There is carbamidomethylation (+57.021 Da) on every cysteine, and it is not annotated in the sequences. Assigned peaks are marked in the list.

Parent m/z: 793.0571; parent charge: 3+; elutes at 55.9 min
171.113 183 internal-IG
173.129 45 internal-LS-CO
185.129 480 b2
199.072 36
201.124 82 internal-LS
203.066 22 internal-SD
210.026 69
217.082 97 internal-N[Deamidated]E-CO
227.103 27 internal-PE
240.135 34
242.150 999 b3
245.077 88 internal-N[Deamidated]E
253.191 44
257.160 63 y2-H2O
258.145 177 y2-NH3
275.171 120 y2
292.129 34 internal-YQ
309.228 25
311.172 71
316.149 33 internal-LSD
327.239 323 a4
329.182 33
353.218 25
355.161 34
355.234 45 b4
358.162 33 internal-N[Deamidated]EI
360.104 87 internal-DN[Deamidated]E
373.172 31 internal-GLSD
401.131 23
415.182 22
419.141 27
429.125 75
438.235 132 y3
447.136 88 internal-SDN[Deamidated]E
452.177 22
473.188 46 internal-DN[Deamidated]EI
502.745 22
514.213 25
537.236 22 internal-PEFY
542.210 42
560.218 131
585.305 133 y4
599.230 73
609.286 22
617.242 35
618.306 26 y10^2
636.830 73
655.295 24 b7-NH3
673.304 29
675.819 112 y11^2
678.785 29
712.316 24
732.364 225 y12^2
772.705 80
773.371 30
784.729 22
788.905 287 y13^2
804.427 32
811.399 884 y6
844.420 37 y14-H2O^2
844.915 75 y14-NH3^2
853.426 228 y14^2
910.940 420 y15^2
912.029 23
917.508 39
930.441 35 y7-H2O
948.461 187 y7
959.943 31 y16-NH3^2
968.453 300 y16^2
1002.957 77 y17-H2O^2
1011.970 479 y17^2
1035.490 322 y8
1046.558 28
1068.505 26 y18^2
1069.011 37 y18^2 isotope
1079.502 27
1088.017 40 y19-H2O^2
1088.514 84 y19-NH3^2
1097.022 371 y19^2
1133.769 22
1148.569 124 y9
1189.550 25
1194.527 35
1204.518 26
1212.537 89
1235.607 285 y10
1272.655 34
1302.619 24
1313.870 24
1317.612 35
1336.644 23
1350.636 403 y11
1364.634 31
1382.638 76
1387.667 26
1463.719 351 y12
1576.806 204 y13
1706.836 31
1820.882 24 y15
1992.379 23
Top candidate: AIGLSDN[Deamidated]EILDSLSHPEFYQK (prob. 99%)
Modifications: deamidation on N7
Formula: C106H161N25O37
Monoisotopic mass: 2376.1485 Da
Precursor error: +0.4 ppm
Matched intensity: 83%
Bonds covered: 17 of 20
From protein: DNA-directed RNA polymerase subunit beta (rpoB, P77965)
Location: 183-203
Organism: Synechocystis sp.
Measured neutral mass: 2376.149 Da

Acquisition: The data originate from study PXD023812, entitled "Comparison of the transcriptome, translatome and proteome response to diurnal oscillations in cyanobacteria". The sample was taken from Synechocystis sp. PCC 6803 substr. GT-I. The study asks why oscillating transcription under day-night cycles does not translate into oscillating protein levels in cyanobacteria. Synechocystis sp. PCC 6803 was grown in a turbidostat photobioreactor under an artificial sinusoidal day-night light regime and sampled at five diurnal time points in duplicate. The runs are the shotgun proteomics layer of a transcriptome, translatome and proteome comparison. Proteolytic enzyme: trypsin. The measurements used Q Exactive HF as the mass spectrometer and HCD for fragmentation.